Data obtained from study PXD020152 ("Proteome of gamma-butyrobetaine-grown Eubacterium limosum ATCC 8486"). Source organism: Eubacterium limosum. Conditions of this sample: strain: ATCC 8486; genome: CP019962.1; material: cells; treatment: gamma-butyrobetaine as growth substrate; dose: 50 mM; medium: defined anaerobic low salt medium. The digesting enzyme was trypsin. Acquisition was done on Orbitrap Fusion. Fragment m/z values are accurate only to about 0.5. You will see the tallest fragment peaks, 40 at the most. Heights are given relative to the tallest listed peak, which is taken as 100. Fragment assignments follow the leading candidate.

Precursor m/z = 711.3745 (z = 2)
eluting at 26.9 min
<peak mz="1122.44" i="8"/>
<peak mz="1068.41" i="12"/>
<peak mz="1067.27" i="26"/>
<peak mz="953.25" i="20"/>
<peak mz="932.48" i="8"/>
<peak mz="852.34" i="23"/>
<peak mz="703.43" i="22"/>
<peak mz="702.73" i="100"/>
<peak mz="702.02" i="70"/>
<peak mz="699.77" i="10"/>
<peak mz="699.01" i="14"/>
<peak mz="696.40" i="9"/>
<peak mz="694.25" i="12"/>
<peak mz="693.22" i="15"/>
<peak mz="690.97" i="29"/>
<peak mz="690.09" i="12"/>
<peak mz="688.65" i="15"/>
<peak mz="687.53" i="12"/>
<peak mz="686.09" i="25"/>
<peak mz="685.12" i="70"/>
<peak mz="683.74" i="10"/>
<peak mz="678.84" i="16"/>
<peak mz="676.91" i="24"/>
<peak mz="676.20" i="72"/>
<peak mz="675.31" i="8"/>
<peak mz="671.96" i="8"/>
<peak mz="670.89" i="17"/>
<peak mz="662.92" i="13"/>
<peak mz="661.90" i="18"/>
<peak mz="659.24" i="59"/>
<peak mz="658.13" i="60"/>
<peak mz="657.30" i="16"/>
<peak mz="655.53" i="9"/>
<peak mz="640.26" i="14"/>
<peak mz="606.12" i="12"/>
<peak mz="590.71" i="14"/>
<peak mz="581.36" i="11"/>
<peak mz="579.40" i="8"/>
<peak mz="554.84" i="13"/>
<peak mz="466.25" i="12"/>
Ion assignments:
466.25  y4
579.40  y5 +L
852.34  y8 +GSE
953.25  y9 +T
1067.27  y10 +N
590.71  y11^2 +I
640.26  y12^2 +V
676.20  y13^2 +A
702.02  p-H2O^2
1068.41  y10 iso1
Assignment: AAVINTGSELYAGR, 99%
Matched intensity: 29%
Bond coverage: 8 of 13
Measured neutral mass: 1420.734 Da